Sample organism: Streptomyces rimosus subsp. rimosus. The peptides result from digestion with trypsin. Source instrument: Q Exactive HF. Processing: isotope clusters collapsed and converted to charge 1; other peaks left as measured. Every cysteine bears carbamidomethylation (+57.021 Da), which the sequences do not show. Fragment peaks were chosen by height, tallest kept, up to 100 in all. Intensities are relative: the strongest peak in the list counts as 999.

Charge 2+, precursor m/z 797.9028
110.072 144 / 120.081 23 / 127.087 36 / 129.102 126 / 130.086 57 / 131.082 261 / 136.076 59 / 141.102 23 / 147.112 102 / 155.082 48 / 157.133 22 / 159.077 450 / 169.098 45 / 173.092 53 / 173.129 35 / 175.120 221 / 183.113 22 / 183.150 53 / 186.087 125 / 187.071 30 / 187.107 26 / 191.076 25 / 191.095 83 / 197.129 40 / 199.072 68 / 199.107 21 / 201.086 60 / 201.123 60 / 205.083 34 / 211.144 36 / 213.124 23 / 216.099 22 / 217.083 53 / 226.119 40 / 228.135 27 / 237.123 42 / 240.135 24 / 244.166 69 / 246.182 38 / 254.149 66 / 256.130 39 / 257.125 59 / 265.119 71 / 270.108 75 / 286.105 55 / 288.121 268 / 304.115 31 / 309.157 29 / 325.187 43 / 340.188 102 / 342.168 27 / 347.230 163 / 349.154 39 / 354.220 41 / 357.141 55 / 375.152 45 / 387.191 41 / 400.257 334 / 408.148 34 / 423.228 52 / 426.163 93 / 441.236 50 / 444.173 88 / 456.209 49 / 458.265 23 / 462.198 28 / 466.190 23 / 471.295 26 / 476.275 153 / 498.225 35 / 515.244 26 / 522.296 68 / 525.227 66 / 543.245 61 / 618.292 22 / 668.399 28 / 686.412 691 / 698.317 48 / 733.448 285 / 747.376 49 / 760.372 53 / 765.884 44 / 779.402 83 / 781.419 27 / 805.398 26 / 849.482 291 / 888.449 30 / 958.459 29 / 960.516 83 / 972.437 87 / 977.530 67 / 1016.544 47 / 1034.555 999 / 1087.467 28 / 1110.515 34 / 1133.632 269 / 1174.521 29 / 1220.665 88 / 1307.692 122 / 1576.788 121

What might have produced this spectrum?
1. SAESSVGQYPIETVK | 99%

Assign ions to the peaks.
  147.11 y1 +K
  246.18 y2 +V
  347.23 y3 +T
  476.28 y4 +E
  686.41 y6 +PI
  849.48 y7 +Y
  977.53 y8 +Q
  1034.56 y9 +G
  1133.63 y10 +V
  1220.67 y11 +S
  1307.69 y12 +S
  159.08 b2 +SA
  288.12 b3 +E
  375.15 b4 +S
  129.10 y1-H2O
  130.09 y1-NH3
  458.27 y4-H2O
  668.40 y6-H2O
  960.52 y8-NH3
  1016.54 y9-H2O
  270.11 b3-H2O
  357.14 b4-H2O
  444.17 b5-H2O
  543.25 b6-H2O
  131.08 a2
  169.10 SV-H2O internal
  173.09 AE-CO internal
  173.13 TV-CO internal
  183.11 TV-H2O internal
  183.15 PI-CO internal
  186.09 GQ internal
  187.11 SV internal
  199.07 ES-H2O internal
  201.09 AE internal
  201.12 TV internal
  211.14 PI internal
  217.08 ES internal
  286.11 ESS-H2O internal
  304.12 ESS internal
  340.19 PIE internal
  349.15 GQY internal
  441.24 PIET internal
  136.08 imm(Y)

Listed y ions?
y1, y2, y3, y4, y6, y7, y8, y9, y10, y11 and y12.

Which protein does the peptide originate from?
Pyruvate kinase (pyk1, A0ABY3YYB1), residues 309 to 323.

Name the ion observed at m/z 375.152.
You are looking at b4 at m/z 375.152, which corresponds to the first 4 residues (SAES), charge 1+.